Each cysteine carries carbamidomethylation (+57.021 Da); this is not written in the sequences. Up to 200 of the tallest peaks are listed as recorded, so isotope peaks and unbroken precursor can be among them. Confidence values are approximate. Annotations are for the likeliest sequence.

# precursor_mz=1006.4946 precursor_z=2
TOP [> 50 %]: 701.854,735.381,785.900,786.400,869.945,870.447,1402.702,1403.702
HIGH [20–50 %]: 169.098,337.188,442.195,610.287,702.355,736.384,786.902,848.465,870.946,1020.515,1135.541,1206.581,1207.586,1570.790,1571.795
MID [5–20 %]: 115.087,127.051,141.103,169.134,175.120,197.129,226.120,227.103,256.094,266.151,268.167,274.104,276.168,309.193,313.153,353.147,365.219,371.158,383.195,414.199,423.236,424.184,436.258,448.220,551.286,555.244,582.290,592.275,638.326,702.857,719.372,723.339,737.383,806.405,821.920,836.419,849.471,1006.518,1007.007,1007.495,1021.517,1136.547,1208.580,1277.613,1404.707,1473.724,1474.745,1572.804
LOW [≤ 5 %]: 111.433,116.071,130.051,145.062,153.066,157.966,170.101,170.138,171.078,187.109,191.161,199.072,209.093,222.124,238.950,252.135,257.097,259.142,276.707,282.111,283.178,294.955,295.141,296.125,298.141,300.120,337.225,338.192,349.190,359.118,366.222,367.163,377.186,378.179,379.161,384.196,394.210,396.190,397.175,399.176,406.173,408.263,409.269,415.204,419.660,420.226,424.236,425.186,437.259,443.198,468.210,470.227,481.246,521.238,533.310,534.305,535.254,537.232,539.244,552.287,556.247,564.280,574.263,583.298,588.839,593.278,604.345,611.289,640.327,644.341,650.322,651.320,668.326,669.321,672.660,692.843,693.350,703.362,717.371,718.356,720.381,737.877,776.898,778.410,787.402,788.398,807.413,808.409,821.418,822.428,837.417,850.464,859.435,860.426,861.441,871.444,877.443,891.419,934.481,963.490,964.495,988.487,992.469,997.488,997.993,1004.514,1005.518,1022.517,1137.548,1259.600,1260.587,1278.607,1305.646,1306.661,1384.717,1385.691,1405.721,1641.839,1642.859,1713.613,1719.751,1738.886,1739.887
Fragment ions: b2-H2O at 127.05, PA-CO internal at 141.10, b2 at 145.06, PA internal at 169.10, PV-CO internal at 169.13, PA internal M+1 at 170.10, PV-CO internal M+1 at 170.14, y1 at 175.12, PV internal at 197.13, EP-H2O internal at 209.09, EP internal at 227.10, b3-H2O at 256.09, b3-H2O M+1 at 257.10, y2-NH3 at 259.14, PAP internal at 266.15, APV internal at 268.17, b3 at 274.10, y2 at 276.17, PSQ-H2O internal at 295.14, EPA internal at 298.14, PSQ internal at 313.15, PAPA internal at 337.19, PAPA internal M+1 at 338.19, b4-H2O at 353.15, ADGD internal at 359.12, PAPV internal at 365.22, PAPV internal M+1 at 366.22, b4 at 371.16, QFT internal at 377.19, PVAD internal at 383.20, PVAD internal M+1 at 384.20, a5 at 414.20, a5 M+1 at 415.20, y3 at 423.24, b5-H2O at 424.18, y3 M+1 at 424.24, b5-H2O M+1 at 425.19, PAPVA internal at 436.26, PAPVA internal M+1 at 437.26, b5 at 442.20, b5 M+1 at 443.20, b6-H2O at 521.24, PAPAPV internal at 533.31, b6 at 539.24, PAPVAD internal at 551.29, PAPVAD internal M+1 at 552.29, PVADGD internal at 555.24, PVADGD internal M+1 at 556.25, a7 at 582.29, a7 M+1 at 583.30, b7-H2O at 592.28, b7-H2O M+1 at 593.28, b7 at 610.29, b7 M+1 at 611.29, y5 at 638.33, y13-H2O(2+) at 692.84, y13-H2O(2+) M+1 at 693.35, y13(2+) at 701.85, y13(2+) M+1 at 702.36, y13(2+) M+2 at 702.86, y13(2+) M+3 at 703.36, y6-H2O at 717.37, y6-NH3 at 718.36, y6 at 735.38, y6 M+1 at 736.38, y6 M+2 at 737.38, y15-H2O(2+) at 776.90, a9 at 778.41, y15(2+) at 785.90, y15(2+) M+1 at 786.40, y15(2+) M+2 at 786.90, y15(2+) M+3 at 787.40, b9-H2O at 788.40, b9 at 806.41, b9 M+1 at 807.41, b9 M+2 at 808.41, y16(2+) at 821.42, y16(2+) M+1 at 821.92, y16(2+) M+2 at 822.43, y7 at 848.47, y7 M+1 at 849.47, b10-H2O at 859.44, y17(2+) at 869.95, y17(2+) M+1 at 870.45, y17(2+) M+2 at 870.95, y17(2+) M+3 at 871.44, b10 at 877.44, y8 at 963.49, y8 M+1 at 964.50, b11 at 992.47, precursor-H2O(2+) at 997.49, precursor-H2O(2+) M+1 at 997.99, y9 at 1020.52, y9 M+1 at 1021.52, y9 M+2 at 1022.52, y10 at 1135.54, y10 M+1 at 1136.55, y10 M+2 at 1137.55, y11 at 1206.58, y11 M+1 at 1207.59, y11 M+2 at 1208.58, b14-H2O at 1259.60, b14 at 1277.61, b14 M+1 at 1278.61, y12 at 1305.65, y13 at 1402.70, y13 M+1 at 1403.70, y13 M+2 at 1404.71, y13 M+3 at 1405.72, y15 at 1570.79, y15 M+1 at 1571.80, y15 M+2 at 1572.80, y16 at 1641.84, y17 at 1738.89, y17 M+1 at 1739.89
Leading candidate: GSEPAPAPVADGDIPSQFTR
Assignment confidence: 99%
Mods: none | Elemental formula: C87H134N24O31 | Intensity explained: 88% | Backbone bonds with an ion: 17 of 19 | Protein match: Protein Smaug homolog 2 (SAMD4B, Q5PRF9) | Measured neutral mass: 2010.975 Da | Stretches of unproven order: G1-S2, S16-Q17

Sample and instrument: Sampled organism(s): Homo sapiens. Ions fragmented via HCD.